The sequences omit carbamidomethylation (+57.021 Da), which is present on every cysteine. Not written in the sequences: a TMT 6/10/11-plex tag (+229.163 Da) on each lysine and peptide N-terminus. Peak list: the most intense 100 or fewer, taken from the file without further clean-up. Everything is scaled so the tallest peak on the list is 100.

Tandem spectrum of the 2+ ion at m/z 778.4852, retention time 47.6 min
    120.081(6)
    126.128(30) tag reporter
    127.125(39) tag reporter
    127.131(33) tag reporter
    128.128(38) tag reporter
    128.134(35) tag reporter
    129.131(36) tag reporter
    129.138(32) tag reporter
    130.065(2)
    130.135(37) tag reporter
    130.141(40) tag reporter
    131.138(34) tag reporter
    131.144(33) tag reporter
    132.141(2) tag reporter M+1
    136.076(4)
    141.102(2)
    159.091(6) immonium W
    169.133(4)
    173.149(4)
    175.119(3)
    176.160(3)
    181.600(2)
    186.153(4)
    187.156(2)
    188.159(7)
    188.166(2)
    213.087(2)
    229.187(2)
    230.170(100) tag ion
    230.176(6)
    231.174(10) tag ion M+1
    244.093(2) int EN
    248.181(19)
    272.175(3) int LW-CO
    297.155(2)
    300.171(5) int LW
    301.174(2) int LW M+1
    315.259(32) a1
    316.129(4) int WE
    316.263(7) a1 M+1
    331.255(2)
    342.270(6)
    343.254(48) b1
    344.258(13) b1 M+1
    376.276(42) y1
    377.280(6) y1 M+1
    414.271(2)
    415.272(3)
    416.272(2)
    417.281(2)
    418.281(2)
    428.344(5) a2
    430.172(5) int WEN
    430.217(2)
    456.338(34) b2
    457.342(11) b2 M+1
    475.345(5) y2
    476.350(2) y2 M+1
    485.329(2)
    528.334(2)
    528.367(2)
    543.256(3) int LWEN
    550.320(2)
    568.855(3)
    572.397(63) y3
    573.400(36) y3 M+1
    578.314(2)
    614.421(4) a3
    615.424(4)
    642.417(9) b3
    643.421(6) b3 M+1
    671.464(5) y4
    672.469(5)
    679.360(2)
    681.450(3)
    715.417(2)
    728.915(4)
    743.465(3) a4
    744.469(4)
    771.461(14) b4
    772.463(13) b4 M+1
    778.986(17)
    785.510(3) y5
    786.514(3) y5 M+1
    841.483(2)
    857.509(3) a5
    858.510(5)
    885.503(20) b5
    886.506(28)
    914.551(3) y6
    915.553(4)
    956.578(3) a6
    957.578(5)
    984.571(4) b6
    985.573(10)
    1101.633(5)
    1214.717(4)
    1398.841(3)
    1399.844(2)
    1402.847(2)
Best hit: ILWENVPVK [confident, 99%]
Molecular formula: C69[13C]8H124N14[15N]2O17; Calculated mass: 1554.9539 Da; Explained intensity: 81%; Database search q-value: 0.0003; Protein: Galactocerebrosidase (Galc, G3V6H1); Species: Rattus norvegicus; Neutral mass: 1554.956 Da

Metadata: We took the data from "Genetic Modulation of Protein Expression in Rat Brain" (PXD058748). The sample was sourced from Rattus norvegicus. Sample details: material: whole brain. The protease here was trypsin. Which instrument and fragmentation? Orbitrap Fusion and HCD.